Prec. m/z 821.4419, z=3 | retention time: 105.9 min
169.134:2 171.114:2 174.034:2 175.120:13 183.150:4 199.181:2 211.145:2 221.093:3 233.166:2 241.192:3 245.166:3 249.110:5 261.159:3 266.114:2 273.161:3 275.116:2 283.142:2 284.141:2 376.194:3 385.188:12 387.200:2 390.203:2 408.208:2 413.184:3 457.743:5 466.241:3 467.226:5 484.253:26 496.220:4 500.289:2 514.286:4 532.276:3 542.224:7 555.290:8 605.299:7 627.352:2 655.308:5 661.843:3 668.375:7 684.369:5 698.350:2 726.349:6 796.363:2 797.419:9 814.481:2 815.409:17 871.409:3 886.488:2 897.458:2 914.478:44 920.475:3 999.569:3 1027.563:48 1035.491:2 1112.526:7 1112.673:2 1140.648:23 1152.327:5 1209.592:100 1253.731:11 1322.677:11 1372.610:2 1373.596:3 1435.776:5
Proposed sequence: KGDLNVGMVLILPE[Dehydrated]GFELAPPDR
Confidence in the match: 85%
Modified residues: dehydration on E14
Calculated mass: 2461.3039 Da
Intensity explained: 79%
Bonds covered: 13 of 22
From protein: Cytochrome f (petA, P23577)
Location: 97-119
Taxon: Chlamydomonas reinhardtii
Residues the ladder does not order: K1-V6, P13-F16, P21-D22
Assigned peaks: y1 175.12 | y3 387.20 | y4 484.25 | y5 555.29 | y6 668.38 | y7 797.42 | y11 1209.59 | y11 2+ 605.30 | y12 1322.68 | y12 2+ 661.84 | b6 627.35 | b7 684.37 | b8 815.41 | b8 2+ 408.21 | b9 914.48 | b9 2+ 457.74 | b10 1027.56 | b10 2+ 514.29 | b11 1140.65 | b12 1253.73 | y4-H2O 466.24 | y4-NH3 467.23 | y7-H2O 2+ 390.20 | b3-H2O 283.14 | b9-NH3 897.46 | a9 886.49 | a10 999.57 | int. LP-CO 183.15 | int. LP 211.15 | int. PE[Dehydrated]G 266.11 | int. PE[Dehydrated]GF 413.18 | int. PE[Dehydrated]GFE 542.22 | int. PE[Dehydrated]GFEL 655.31

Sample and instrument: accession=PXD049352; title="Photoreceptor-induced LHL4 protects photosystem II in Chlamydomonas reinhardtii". The sample was prepared from Chlamydomonas reinhardtii. Mildly lysed cells crosslinked with DMTMM, thylakoids purified and separated by BN-PAGE; LHL4 bands excised, re-crosslinked, in-gel digested; 180 min LC gradient, Orbitrap Exploris 480, stepped HCD, charge 3-8. Protease used: trypsin. Analysis was carried out on Orbitrap Exploris 480.